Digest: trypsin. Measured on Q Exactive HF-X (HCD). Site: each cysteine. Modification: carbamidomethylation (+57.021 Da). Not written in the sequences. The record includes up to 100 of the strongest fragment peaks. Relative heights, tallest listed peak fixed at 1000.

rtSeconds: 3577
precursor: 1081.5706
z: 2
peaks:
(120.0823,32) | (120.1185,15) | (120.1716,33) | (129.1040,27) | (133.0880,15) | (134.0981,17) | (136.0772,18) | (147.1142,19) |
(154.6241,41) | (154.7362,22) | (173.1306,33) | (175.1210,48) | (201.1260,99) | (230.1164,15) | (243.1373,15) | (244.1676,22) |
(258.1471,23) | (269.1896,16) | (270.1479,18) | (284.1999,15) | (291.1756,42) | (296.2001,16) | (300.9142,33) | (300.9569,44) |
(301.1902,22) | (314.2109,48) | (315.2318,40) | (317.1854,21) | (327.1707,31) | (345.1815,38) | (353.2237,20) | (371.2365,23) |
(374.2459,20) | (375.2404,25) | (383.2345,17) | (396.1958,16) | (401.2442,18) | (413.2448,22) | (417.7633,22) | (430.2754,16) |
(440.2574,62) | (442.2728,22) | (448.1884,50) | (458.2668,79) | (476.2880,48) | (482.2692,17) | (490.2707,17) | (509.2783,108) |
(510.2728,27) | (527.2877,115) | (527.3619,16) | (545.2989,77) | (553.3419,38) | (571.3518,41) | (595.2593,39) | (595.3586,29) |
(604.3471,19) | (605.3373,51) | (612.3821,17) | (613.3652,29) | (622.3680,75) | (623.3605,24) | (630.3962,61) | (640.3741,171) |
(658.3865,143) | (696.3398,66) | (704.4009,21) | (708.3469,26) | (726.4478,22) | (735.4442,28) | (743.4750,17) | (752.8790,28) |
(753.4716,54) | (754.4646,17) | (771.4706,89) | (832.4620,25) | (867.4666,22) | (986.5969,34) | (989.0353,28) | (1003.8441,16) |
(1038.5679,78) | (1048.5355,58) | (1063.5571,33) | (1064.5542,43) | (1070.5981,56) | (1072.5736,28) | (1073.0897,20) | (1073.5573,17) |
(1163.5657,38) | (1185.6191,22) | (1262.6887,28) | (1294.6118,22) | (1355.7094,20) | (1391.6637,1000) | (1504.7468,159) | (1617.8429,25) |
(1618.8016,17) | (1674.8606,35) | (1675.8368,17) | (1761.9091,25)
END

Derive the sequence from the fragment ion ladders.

A neutral mass of 2161.127 Da follows from the precursor at m/z 1081.5706 with charge 2+.

The y ions, taken from the C-terminus, build up from water plus a proton (19.018):
y1 175.1210: +156.1032 = R
y3 375.2404: +200.1194 = maybe L/I + S, or T + V; order not shown
y4 476.2880: +101.0476 = T
y5 605.3373: +129.0493 = E
y6 704.4009: +99.0636 = V
y7 832.4620: +128.0611 = Q
y9 1048.5355: +216.0735 = maybe D + T, or E + S; order not shown
y10 1163.5657: +115.0302 = D
y11 1294.6118: +131.0461 = M
y12 1391.6637: +97.0519 = P
y13 1504.7468: +113.0831 = L/I
y14 1617.8429: +113.0961 = L/I
y15 1674.8606: +57.0177 = G
From the last y ion to the whole peptide (MH+): 487.27 = a gap (residues unknown)

From a start of one proton (1.007), the b ions read from the N-terminal end:
b2 201.1260: +200.1187 = maybe L/I + S, or T + V; order not shown
b3 314.2109: +113.0849 = L/I
b4 401.2442: +87.0333 = S
b6 545.2989: +144.0547 = maybe G + S; order not shown
b7 658.3865: +113.0876 = L/I
b8 771.4706: +113.0841 = L/I

From b 401.2442, y 1674.8606 and the neutral mass: 87.04 = S

Together the steps give {200.1187}LSSGLLPMD{216.0735}QVET{200.1194}R, with each open stretch written as its mass. L = Leu or Ile.

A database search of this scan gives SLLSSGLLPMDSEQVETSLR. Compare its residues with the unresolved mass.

Gap 200.1187 -> SL (200.116)
Gap 216.0735 -> SE (216.075)
Gap 200.1194 -> SL (200.116)
The peptide's calculated mass is 2161.094 Da.

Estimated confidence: confident
Labelled peaks: 1391.6637 -> y(12), 640.3741 -> b(7)-H2O, 1504.7468 -> y(13), 658.3865 -> b(7), 527.2877 -> b(6)-H2O, 201.1260 -> b(2), 771.4706 -> b(8), 545.2989 -> b(6), 696.3398 -> y(12)²⁺, 1048.5355 -> y(9), 605.3373 -> y(5), 476.2880 -> y(4), 175.1210 -> y(1), 314.2109 -> b(3), 1163.5657 -> y(10), 345.1815 -> int(LSSG), 1674.8606 -> y(15), 173.1306 -> a(2), 752.8790 -> y(13)²⁺, 832.4620 -> y(7), 1617.8429 -> y(14), 375.2404 -> y(3), 371.2365 -> int(SGLL), 258.1471 -> int(SGL), 1294.6118 -> y(11), 704.4009 -> y(6), 401.2442 -> b(4), 743.4750 -> a(8), 383.2345 -> b(4)-H2O, 296.2001 -> b(3)-H2O, 284.1999 -> int(GLL)